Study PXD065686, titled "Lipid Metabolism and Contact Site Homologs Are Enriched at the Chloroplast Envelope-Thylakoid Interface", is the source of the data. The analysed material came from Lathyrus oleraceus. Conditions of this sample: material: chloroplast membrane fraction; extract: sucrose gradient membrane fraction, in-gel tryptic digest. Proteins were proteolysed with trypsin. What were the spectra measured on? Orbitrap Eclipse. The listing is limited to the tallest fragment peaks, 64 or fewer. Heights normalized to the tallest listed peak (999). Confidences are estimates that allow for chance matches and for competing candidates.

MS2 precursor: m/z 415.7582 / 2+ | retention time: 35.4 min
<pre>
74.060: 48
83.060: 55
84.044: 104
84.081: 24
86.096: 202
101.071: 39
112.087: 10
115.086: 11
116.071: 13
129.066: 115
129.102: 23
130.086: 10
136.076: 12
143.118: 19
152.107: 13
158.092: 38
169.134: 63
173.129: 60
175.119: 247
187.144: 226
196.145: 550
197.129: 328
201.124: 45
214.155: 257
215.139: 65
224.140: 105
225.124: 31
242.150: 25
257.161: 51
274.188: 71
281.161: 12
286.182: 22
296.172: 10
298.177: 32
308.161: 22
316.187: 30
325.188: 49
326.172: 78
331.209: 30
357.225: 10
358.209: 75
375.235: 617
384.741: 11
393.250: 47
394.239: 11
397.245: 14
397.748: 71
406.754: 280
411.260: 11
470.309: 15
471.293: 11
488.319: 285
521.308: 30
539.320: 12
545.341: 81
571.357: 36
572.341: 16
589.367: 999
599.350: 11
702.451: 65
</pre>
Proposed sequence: QITITVR (99%)
Calculated monoisotopic mass: 829.5022 Da
Mass error: -0.4 ppm
Protein: Transmembrane protein (KIW84_056748, A0A9D4WZ66)
Protein positions: 203-209
Species: Pisum sativum
Marked peaks: 589.367 y5, 375.235 y3, 197.129 int(IT-18), 488.319 y4, 406.754 precursor-18^2, 214.155 a2, 175.119 y1, 187.144 int(IT-28), 86.096 imm L/I, 224.140 b2-18, 84.044 imm Q-17, 326.172 b3-17, 358.209 y3-17, 274.188 y2, 215.139 int(IT), 702.451 y6, 173.129 int(TV-28), 257.161 y2-17, 325.188 b3-18, 74.060 imm T, 201.124 int(TV), 101.071 a1, 158.092 y1-17, 571.357 y5-18, 298.177 int(TIT-18), 225.124 b2-17, 316.187 int(TIT), 242.150 b2, 286.182 y5-18^2, 572.341 y5-17, 470.309 y4-18, 539.320 b5-18, 471.293 y4-17, 112.087 imm R-17, 357.225 y3-18